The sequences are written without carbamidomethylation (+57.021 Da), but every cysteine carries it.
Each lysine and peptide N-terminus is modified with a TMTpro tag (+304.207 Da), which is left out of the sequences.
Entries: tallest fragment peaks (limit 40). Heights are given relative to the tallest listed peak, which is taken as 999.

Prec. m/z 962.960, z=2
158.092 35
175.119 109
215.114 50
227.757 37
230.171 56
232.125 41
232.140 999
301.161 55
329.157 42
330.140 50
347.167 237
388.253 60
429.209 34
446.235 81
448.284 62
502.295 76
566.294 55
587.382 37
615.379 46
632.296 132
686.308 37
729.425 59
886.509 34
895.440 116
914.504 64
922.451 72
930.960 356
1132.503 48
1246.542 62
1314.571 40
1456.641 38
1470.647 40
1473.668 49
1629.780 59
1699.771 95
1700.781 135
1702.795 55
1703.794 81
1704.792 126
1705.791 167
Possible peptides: {"M(ox)NINGQWEGEVN(deam)GR": "confident, 99%"}
Formula: C74[13C]7H126N22[15N]2O28S
Monoisotopic mass: 1923.9070 Da
Bonds covered: 9 of 13
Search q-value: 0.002
Taxon: Homo sapiens
Annotation: 175.119 is y1, 232.140 is y2, 347.167 is y3, 446.235 is y4, 632.296 is y6, 1132.503 is y10, 1246.542 is y11, 1473.668 is y13, 566.294 is b2, 158.092 is y1-NH3, 215.114 is y2-NH3, 329.157 is y3-H2O, 330.140 is y3-NH3, 429.209 is y4-NH3, 1456.641 is y13-NH3, 502.295 is b2-CH4SO, 615.379 is b3-CH4SO, 729.425 is b4-CH4SO, 914.504 is b6-CH4SO, 1629.780 is b12-CH4SO, 930.960 is precursor-CH4SO++

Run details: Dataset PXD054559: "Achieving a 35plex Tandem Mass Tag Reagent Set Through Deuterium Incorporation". Material from Homo sapiens was analysed. The study extends TMTpro isobaric tagging to a 35-plex set by adding deuterium-containing reporter variants, normalising non-deuterated and deuterated channels as separate sub-plexes joined by a bridge channel. The approach was applied to compare protein expression between human cell lines and to a cysteine chemoproteomics experiment for compounds binding Pin1 cysteine-113. Sample conditions: material: cells. Protease used: trypsin. Spectra were acquired by HCD fragmentation.